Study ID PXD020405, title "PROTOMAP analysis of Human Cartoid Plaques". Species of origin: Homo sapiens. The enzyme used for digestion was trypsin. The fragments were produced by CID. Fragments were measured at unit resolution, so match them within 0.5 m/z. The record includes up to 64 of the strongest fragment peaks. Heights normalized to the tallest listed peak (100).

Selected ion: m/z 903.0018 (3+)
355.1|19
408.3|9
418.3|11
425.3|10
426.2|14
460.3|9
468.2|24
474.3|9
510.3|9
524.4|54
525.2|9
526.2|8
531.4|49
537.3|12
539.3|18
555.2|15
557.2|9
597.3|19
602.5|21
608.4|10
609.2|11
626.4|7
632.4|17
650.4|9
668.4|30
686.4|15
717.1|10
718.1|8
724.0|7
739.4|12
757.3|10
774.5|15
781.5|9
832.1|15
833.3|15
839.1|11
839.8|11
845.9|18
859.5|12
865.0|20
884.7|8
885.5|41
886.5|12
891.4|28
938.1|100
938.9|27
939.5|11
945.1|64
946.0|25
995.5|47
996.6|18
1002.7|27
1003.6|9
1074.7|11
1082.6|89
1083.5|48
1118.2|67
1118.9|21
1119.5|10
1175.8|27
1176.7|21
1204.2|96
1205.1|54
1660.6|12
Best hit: DGQGDAC[Propionamide]DPDDDNDGVPDDRDNC[Carbamidomethyl]R [0.90]
Mods: propionamide on C7 and carbamidomethylation on C23; Calculated monoisotopic mass: 2705.9790 Da; Cleavages seen: 15 of 23; Protein: Thrombospondin-2 (THBS2, P35442); Protein positions: 890-913; Order not shown by the fragments: P9-D10, N13-D14, P17-D18, D19-R24
Peak labels: 418.3 -> y6^2, 524.4 -> y8^2, 602.5 -> y10^2, 717.1 -> y12^2, 774.5 -> y13^2, 832.1 -> y14^2, 555.2 -> y14^3, 938.1 -> y16^2, 995.5 -> y17^2, 1082.6 -> y18^2, 1118.2 -> y19^2, 1175.8 -> y20^2, 1204.2 -> y21^2, 845.9 -> y22^3, 865.0 -> y23^3, 833.3 -> b8, 781.5 -> b15^2, 1660.6 -> b16, 686.4 -> b13-18^2